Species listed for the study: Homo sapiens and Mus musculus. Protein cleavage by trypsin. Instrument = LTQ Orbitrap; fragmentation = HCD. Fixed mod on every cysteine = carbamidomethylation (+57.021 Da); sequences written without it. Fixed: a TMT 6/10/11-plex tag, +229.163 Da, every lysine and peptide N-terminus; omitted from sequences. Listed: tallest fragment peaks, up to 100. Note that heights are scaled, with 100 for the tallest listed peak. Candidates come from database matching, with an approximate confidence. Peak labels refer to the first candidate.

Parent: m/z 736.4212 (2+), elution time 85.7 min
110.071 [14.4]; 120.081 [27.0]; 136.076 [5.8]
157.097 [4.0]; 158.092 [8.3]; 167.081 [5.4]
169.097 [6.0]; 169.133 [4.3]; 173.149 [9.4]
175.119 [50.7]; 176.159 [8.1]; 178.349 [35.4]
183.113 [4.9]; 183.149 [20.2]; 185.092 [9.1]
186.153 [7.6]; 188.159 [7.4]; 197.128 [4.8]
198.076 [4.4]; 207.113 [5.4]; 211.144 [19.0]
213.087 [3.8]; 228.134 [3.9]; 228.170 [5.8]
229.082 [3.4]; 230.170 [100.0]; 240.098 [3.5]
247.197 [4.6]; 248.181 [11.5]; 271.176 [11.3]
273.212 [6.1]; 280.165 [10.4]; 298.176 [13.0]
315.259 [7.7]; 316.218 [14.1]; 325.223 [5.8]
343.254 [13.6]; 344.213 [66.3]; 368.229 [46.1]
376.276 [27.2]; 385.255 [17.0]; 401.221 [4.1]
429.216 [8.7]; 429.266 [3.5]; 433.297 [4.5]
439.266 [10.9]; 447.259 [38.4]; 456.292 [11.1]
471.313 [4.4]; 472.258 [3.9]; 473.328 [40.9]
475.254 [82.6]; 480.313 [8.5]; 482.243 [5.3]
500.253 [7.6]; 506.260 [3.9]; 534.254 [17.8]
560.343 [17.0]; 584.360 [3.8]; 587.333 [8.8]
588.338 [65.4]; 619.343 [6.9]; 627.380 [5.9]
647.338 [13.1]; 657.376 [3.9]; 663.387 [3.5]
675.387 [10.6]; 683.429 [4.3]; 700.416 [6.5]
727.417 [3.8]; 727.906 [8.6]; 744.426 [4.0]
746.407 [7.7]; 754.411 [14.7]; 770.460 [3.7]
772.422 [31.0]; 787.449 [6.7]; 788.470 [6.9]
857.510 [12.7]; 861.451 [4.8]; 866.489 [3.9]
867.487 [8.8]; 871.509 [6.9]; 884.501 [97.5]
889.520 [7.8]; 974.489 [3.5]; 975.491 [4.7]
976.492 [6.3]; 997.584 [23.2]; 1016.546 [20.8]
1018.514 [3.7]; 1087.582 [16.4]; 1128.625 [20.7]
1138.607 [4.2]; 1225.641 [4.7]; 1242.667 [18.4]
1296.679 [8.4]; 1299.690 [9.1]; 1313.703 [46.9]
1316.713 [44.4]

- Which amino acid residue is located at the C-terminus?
  Arginine, written R.

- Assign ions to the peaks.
  175.119,y1 +R
385.255,y3 +PL
456.292,y4 +A
587.333,y5 +M
700.416,y6 +L
787.449,y7 +S
884.501,y8 +P
997.584,y9 +L
1128.625,y10 +M
344.213,b1 +N
475.254,b2 +M
588.338,b3 +L
772.422,b5 +PS
1016.546,b7 +LM
1087.582,b8 +A
158.092,y1-NH3
271.176,y2-NH3
368.229,y3-NH3
439.266,y4-NH3
866.489,y8-H2O
754.411,b5-H2O
316.218,a1
447.259,a2
560.343,a3
744.426,a5
727.417,p-H2O++
727.906,p-NH3++
157.097,int(PS-CO)
167.081,int(PS-H2O)
169.097,int(AP)
183.149,int(LP-CO)
185.092,int(PS)
211.144,int(LP)
280.165,int(LPS-H2O)
298.176,int(LPS)
429.216,int(MLPS)
500.253,int(PSLMA)
230.170,tag ion

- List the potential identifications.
  NMLPSLMAPLR (prob. 0.99)